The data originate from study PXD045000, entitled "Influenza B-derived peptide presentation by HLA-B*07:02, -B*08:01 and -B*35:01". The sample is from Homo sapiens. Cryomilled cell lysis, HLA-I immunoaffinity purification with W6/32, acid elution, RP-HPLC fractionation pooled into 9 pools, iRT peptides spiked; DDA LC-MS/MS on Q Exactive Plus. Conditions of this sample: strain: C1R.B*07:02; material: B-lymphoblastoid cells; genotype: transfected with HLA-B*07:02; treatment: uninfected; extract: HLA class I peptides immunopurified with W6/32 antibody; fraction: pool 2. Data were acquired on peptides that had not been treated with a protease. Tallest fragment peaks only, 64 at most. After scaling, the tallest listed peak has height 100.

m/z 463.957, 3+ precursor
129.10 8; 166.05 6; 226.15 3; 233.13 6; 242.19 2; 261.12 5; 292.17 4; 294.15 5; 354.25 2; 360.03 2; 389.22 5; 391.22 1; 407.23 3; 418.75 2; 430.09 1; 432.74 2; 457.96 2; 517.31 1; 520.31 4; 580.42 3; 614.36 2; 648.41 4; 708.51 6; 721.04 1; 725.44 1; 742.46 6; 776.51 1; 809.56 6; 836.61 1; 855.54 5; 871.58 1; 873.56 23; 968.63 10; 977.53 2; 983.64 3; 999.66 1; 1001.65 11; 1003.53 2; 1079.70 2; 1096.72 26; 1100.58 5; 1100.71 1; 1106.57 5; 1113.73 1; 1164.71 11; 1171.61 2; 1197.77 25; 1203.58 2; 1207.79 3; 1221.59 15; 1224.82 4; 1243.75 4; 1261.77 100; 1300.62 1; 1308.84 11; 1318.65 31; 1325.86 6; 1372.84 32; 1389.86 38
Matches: {"KPYKPKKIIKM(ox)": "probable"}
Mods: oxidation on M11
Chemical formula: C66H116N16O14S
Theoretical neutral mass: 1388.8578 Da
Explained intensity: 67%
Bonds covered: 10 of 10
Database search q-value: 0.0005
Residues whose order the peaks leave open: none
Identified fragments: 166.05: y1, 294.15: y2, 407.23: y3, 520.31: y4, 648.41: y5, 776.51: y6, 873.56: y7, 1001.65: y8, 1164.71: y9, 1261.77: y10, 226.15: b2, 389.22: b3, 517.31: b4, 614.36: b5, 742.46: b6, 983.64: b8, 1096.72: b9, 1224.82: b10, 809.56: y7-CH4SO, 1100.71: y9-CH4SO, 1197.77: y10-CH4SO, 1079.70: b9-NH3, 1207.79: b10-NH3, 457.96: precursor-H2O+++, 1389.86: precursor, 233.13: int. PY-CO, 242.19: int. KI, 261.12: int. PY, 292.17: int. YK, 354.25: int. KPK, 580.42: int. PKKII, 708.51: int. PKKIIK